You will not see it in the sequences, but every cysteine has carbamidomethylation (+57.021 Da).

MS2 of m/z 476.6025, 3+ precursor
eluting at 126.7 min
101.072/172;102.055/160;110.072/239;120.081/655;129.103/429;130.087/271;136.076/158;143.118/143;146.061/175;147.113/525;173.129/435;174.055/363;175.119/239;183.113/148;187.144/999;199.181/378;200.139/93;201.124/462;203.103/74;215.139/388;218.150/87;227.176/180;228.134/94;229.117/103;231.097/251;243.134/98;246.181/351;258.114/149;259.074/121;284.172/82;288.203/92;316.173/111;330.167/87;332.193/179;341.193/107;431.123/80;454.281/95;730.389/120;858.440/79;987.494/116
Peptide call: TLLLEQFELGHK
Estimated probability: 0.99
Alternative assignments: none in contention
PTMs: none
Chemical formula: C66H106N16O19
Theoretical neutral mass: 1426.7820 Da
Precursor error: +2.6 ppm
Bonds covered: 8 of 11
Source protein: Putative sarcosine oxidase (C15B12.1, Q18006)
Organism: Caenorhabditis elegans
Neutral mass: 1426.786 Da
Peak identities:
ion	m/z
a2	187.144
F immonium	120.081
y1	147.113
y1-H2O	129.103
b2	215.139
int LL-CO	199.181
y1-NH3	130.087
H immonium	110.072
int LL	227.176
Q immonium	101.072
E immonium	102.055
y6	730.389
y8	987.494
y3	341.193
int LE	243.134
y4	454.281
y2	284.172
y7	858.440

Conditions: The study's record names Caenorhabditis elegans and Homo sapiens. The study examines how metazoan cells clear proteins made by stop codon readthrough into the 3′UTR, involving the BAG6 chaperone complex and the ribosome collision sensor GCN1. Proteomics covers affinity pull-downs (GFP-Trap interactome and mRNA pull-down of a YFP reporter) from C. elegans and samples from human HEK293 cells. Proteolysis was carried out with trypsin. The spectra come from Q Exactive HF, and fragmentation was by HCD.